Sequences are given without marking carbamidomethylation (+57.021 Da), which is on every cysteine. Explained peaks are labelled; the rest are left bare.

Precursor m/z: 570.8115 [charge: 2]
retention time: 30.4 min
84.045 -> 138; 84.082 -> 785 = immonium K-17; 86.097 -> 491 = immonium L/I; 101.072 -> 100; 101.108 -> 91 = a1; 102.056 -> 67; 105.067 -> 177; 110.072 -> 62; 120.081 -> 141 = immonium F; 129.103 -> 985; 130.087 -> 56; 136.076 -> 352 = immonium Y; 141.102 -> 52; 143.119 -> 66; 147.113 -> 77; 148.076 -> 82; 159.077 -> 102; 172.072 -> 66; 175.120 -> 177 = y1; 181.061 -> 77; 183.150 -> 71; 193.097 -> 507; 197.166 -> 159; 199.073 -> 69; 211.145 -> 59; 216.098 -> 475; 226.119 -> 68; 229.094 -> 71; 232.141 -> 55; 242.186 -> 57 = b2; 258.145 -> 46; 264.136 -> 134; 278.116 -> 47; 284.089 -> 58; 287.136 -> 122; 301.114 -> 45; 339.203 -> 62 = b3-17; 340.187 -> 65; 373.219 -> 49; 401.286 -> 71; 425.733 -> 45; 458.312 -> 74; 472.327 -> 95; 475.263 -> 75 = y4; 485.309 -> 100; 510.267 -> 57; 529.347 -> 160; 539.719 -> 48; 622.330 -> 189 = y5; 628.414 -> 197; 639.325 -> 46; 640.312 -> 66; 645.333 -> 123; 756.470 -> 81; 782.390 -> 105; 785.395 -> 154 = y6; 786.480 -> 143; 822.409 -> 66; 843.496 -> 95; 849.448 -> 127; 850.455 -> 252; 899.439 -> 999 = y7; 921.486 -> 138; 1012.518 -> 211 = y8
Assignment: KINYFNVSR (0.99)
PTMs: none; Chemical formula: C52H81N15O14; Calculated monoisotopic mass: 1139.6087 Da; Precursor mass error: -0.3 ppm; Explained intensity: 38%; Backbone bonds with an ion: 6 of 8; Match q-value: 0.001; Protein match: Large ribosomal subunit protein mL46 (CAALFM_C500820WA, Q59X93); Protein positions: 212-220; Measured neutral mass: 1139.608 Da; Residues the ladder does not order: N6-S8

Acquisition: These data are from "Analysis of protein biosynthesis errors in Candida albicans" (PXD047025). Species sampled: Candida albicans. Recorded for this sample: strain: T0; genotype: wild type; material: cells; medium: YPD; time: exponential phase (OD 1.0-1.5). Protein cleavage by trypsin. The instrument in this experiment was Q Exactive.